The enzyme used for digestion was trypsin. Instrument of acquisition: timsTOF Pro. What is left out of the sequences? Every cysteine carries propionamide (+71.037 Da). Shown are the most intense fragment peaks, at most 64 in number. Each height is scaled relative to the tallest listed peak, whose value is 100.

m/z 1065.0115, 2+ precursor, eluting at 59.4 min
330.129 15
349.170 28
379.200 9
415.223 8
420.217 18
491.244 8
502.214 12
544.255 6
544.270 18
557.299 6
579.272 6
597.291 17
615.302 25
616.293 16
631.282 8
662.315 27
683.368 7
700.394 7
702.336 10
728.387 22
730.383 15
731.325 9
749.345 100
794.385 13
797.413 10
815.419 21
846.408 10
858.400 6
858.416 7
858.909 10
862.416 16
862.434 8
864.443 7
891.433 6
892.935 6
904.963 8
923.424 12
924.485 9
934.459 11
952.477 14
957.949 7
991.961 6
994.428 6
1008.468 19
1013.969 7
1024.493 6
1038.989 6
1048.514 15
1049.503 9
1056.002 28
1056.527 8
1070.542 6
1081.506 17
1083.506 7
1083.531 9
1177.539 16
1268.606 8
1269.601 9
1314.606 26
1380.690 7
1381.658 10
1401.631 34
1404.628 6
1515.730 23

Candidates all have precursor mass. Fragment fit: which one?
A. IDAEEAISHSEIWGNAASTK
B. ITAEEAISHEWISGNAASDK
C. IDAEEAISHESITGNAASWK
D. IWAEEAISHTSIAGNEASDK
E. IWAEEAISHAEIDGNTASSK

Candidate B, ITAEEAISHEWISGNAASDK. Totals of matched b and y ions: 3 for A, 22 for B, 3 for C, 6 for D and 3 for E.

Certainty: confident
Peak annotations: 330.129 -> AEE internal; 349.170 -> y3; 415.223 -> b4; 420.217 -> y4; 491.244 -> y5; 544.255 -> b5; 597.291 -> b6-H2O; 615.302 -> b6; 662.315 -> y7; 700.394 -> a7; 728.387 -> b7; 731.325 -> y8-H2O; 749.345 -> y8; 797.413 -> b8-H2O; 815.419 -> b8; 846.408 -> b16-H2O^2; 862.434 -> y9; 924.485 -> a9; 934.459 -> b18^2; 952.477 -> b9; 957.949 -> y18^2; 991.961 -> b19^2; 1008.468 -> y19^2; 1048.514 -> y10; 1056.002 -> precursor-H2O^2; 1081.506 -> b10; 1177.539 -> y11; 1314.606 -> y12; 1380.690 -> b12; 1401.631 -> y13